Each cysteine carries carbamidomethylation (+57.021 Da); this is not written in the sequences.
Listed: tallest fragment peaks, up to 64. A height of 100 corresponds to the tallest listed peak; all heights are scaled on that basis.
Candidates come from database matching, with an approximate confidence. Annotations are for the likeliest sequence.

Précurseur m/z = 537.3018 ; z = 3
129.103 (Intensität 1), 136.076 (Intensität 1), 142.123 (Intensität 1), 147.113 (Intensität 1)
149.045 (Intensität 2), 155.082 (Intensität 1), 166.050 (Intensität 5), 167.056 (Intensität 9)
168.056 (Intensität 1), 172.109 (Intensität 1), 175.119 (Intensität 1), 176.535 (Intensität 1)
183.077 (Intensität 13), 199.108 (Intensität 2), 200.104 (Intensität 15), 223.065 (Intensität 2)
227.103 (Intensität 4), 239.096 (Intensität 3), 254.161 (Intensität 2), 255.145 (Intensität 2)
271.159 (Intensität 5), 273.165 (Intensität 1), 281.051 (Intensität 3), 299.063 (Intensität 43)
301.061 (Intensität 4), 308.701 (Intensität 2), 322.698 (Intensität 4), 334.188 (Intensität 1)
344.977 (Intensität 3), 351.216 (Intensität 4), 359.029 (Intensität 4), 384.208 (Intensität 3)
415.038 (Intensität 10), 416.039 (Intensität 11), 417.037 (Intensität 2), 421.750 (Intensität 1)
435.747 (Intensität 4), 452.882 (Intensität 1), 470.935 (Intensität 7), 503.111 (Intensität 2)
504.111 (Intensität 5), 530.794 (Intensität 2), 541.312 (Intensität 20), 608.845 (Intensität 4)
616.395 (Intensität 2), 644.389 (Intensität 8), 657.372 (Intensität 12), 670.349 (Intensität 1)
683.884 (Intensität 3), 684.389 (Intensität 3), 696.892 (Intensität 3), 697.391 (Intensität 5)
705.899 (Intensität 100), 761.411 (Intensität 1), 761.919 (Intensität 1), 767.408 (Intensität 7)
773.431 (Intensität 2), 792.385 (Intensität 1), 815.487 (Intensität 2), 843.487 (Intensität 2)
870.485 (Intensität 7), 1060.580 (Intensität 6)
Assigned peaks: 172.109 (a2); 175.119 (y1); 183.077 (b2-NH3); 199.108 (internal TP); 200.104 (b2); 227.103 (internal PE); 254.161 (y2-H2O); 255.145 (y2-NH3); 271.159 (y5++); 351.216 (internal PPR); 384.208 (y7++); 470.935 (y13+++); 530.794 (y10++); 541.312 (y5); 608.845 (y11++); 644.389 (internal PPRPPV); 657.372 (y12++); 670.349 (y6); 696.892 (y13-H2O++); 697.391 (y13-NH3++); 705.899 (y13++); 761.411 (y14-NH3++); 761.919 (y14-NH3++ iso1); 767.408 (y7); 815.487 (a8); 843.487 (b8); 1060.580 (y10)
Rank 1: AQPPRPPVPEPATPR (very strong)
Calculated monoisotopic mass: 1608.8736 Da
Mass error: +6.2 ppm
Intensity explained: 61%
From protein: Potassium/sodium hyperpolarization-activated cyclic nucleotide-gated channel 3 (HCN3, Q9P1Z3)
Location: 752-766
Taxon: Homo sapiens

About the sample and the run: In terms of species, the sample is from Homo sapiens. The experiment used HCD for fragmentation.